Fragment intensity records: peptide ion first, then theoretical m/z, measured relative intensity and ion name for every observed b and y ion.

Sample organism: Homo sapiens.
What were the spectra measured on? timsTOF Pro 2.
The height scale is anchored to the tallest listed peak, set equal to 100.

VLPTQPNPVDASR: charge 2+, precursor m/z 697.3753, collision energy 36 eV
539.319 = 54 <b5> | 644.336 = 46 <y6> | 847.467 = 41 <b8> | 855.432 = 87 <y8>
983.490 = 27 <y9> | 1084.538 = 24 <y10> | 1181.591 = 100 <y11>

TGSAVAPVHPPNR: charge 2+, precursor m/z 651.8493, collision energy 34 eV
416.214 = 60 <b5> | 483.267 = 100 <y4> | 584.304 = 27 <b7> | 719.395 = 77 <y6>
816.448 = 52 <y7> | 820.431 = 26 <b9> | 887.485 = 70 <y8> | 986.553 = 13 <y9>
1128.580 = 6 <b12>

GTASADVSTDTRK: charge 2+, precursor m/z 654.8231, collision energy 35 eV
503.210 = 78 <b6> | 519.289 = 36 <y4> | 602.278 = 77 <b7> | 620.336 = 51 <y5>
707.368 = 38 <y6> | 806.437 = 100 <y7> | 921.464 = 53 <y8> | 992.501 = 44 <y9>
1079.533 = 17 <y10>

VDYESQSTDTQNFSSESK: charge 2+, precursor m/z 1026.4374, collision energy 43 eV
234.145 = 80 <y2> | 363.187 = 61 <y3> | 378.166 = 41 <b3> | 450.219 = 34 <y4>
507.209 = 56 <b4> | 537.251 = 48 <y5> | 594.241 = 52 <b5> | 684.320 = 32 <y6>
722.299 = 42 <b6> | 798.363 = 100 <y7> | 809.331 = 57 <b7> | 910.379 = 61 <b8>
926.421 = 12 <y8> | 1025.406 = 45 <b9> | 1027.469 = 63 <y9> | 1126.453 = 36 <b10>
1142.496 = 6 <y10> | 1243.544 = 49 <y11> | 1330.576 = 45 <y12> | 1458.634 = 35 <y13>
1515.623 = 63 <b13> | 1545.666 = 36 <y14>

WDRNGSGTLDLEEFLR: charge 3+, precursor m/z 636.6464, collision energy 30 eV
461.237 = 100 <y7²⁺> | 551.749 = 60 <b10²⁺> | 564.314 = 33 <y4> | 693.357 = 38 <y5>
773.333 = 15 <b7> | 806.441 = 32 <y6> | 861.426 = 45 <y15²⁺> | 921.468 = 27 <y7>
1034.552 = 30 <y8>

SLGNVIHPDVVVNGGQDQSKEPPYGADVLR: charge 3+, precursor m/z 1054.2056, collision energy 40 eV
471.256 = 83 <b5> | 721.399 = 71 <b7> | 730.381 = 39 <y13²⁺> | 987.526 = 100 <y9>
1220.609 = 77 <y23²⁺>

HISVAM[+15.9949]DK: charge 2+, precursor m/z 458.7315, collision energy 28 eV
251.150 = 68 <b2> | 409.175 = 63 <y3> | 508.288 = 100 <b5> | 655.323 = 42 <b6>
666.313 = 93 <y6> | 770.350 = 50 <b7> | 779.397 = 75 <y7>

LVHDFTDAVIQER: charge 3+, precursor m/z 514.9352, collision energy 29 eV
273.156 = 100 <y4²⁺> | 304.162 = 65 <y2> | 350.219 = 50 <b3> | 432.220 = 77 <y3>
466.246 = 45 <y8²⁺> | 545.304 = 65 <y4> | 612.314 = 87 <b5> | 644.373 = 54 <y5>
713.362 = 35 <b6> | 715.357 = 26 <y12²⁺> | 715.410 = 15 <y6> | 828.389 = 39 <b7>
830.437 = 66 <y7> | 899.426 = 35 <b8> | 998.494 = 31 <b9>

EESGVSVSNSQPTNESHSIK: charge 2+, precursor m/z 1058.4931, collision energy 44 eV
484.288 = 18 <y4> | 976.422 = 44 <b10> | 1104.480 = 98 <b11> | 1140.564 = 100 <y10>
1341.639 = 50 <y12> | 1428.671 = 69 <y13>

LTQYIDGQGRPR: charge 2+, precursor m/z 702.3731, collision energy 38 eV
272.172 = 49 <y2> | 343.198 = 51 <b3> | 506.261 = 100 <b4> | 619.345 = 77 <b5>
670.374 = 52 <y6> | 734.372 = 64 <b6> | 785.401 = 43 <y7> | 898.485 = 61 <y8>
1061.549 = 54 <y9> | 1132.575 = 79 <b10> | 1189.607 = 38 <y10>

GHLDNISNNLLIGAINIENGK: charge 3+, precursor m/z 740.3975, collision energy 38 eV
318.177 = 38 <y3> | 423.199 = 58 <b4> | 447.220 = 100 <y4> | 483.225 = 49 <b9²⁺>
514.790 = 64 <y10²⁺> | 539.767 = 73 <b10²⁺> | 560.304 = 85 <y5> | 650.326 = 44 <b6>
674.347 = 59 <y6> | 716.881 = 92 <b14²⁺> | 737.358 = 89 <b7> | 741.917 = 32 <y14²⁺>
787.431 = 85 <y7> | 851.401 = 61 <b8> | 858.468 = 46 <y8> | 915.489 = 74 <y9>
965.444 = 39 <b9> | 1028.573 = 31 <y10> | 1078.528 = 58 <b10> | 1141.658 = 15 <y11>
1191.612 = 17 <b11>

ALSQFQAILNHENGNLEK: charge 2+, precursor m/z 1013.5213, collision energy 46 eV
560.304 = 60 <y5> | 940.448 = 30 <y8> | 972.551 = 100 <b9> | 1054.491 = 64 <y9>
1167.575 = 62 <y10> | 1352.696 = 89 <b12>